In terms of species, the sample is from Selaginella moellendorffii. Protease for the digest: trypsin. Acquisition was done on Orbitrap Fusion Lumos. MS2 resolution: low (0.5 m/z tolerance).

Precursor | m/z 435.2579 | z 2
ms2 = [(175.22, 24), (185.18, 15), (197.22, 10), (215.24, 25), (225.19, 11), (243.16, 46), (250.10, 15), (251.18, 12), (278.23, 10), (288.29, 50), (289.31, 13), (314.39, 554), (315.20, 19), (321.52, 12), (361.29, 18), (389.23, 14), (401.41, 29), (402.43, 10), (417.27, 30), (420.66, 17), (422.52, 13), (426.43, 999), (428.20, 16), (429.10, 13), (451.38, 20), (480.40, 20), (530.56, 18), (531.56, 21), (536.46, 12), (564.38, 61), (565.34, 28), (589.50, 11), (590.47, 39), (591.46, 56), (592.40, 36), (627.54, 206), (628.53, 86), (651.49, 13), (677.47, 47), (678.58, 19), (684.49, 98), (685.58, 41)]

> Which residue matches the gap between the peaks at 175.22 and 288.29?
The difference is 113.07, which corresponds to leucine or isoleucine (L/I), residue mass 113.08.

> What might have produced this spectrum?
ELPELLR (0.99)

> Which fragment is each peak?
175.22 (y1); 288.29 (y2); 401.41 (y3); 627.54 (y5); 314.39 (y5++); 243.16 (b2); 451.38 (b4-H2O); 564.38 (b5-H2O); 677.47 (b6-H2O); 215.24 (a2); 426.43 (parent-H2O++); 402.43 (y3 M+1); 565.34 (b5-H2O M+1); 628.53 (y5 M+1); 678.58 (b6-H2O M+1)

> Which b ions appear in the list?
b2.

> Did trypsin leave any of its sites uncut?
Zero missed sites.